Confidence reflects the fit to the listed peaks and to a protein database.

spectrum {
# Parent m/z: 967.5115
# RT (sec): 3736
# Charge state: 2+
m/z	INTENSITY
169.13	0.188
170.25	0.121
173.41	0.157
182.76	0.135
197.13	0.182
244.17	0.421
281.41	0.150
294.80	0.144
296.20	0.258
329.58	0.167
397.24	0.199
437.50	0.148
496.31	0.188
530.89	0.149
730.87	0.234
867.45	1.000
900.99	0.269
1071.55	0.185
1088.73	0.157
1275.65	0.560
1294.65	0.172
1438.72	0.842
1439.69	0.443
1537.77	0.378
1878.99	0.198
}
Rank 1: VTPVVYGFDELDELIPK, very likely, 90%
Molecular formula: C91H140N18O28 | Mass error: +0.0 ppm | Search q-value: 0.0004 | Taxon: Ferrimicrobium acidiphilum | Residues the ladder does not order: V1-T2, P3-V4, G7-F8, D9-I15, P16-K17
Fragment ions: internal PV-CO = 169.13, internal PV = 197.13, y2+ = 244.17, internal PVV = 296.20, b4+ = 397.24, b5+ = 496.31, y15++ = 867.45, y9+ = 1071.55, y11+ = 1275.65, y12+ = 1438.72, y13+ = 1537.77

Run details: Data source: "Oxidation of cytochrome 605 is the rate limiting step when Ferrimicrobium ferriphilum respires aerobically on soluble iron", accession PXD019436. The sample comes from Ferrimicrobium acidiphilum DSM 19497. Experimental condition: strain: DSM 19497; material: cells. The sample was digested using trypsin. Data were collected with HCD fragmentation on Orbitrap Fusion.